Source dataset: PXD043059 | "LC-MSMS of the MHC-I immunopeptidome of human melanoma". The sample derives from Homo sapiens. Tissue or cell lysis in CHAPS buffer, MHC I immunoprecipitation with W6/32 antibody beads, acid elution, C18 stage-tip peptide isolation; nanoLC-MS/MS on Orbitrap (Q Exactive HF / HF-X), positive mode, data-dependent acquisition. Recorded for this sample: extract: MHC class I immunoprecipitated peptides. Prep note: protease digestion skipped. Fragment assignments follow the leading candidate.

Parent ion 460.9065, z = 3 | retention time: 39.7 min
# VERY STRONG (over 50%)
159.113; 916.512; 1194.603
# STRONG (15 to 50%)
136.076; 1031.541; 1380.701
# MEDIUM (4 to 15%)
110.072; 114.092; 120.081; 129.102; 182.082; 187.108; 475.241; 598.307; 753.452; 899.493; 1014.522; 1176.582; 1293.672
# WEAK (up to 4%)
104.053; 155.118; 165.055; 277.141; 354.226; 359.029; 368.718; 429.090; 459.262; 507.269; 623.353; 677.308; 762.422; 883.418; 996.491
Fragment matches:
182.08  y1
623.35  y5
916.51  y7
1031.54  y8
1194.60  y9
1293.67  y10
187.11  b2
762.42  y6-NH3
899.49  y7-NH3
1014.52  y8-NH3
507.27  y8-H2O(2+)
159.11  a2
1380.70  precursor
110.07  imm(H)
136.08  imm(Y)
Call: SVYDHRTRALY
Assignment confidence: 99%
Modified residues: none | Elemental formula: C61H93N19O18 | Precursor error: +2.2 ppm | Intensity explained: 83% | Species: Homo sapiens | Order taken from the database: H5-R6, T7-L10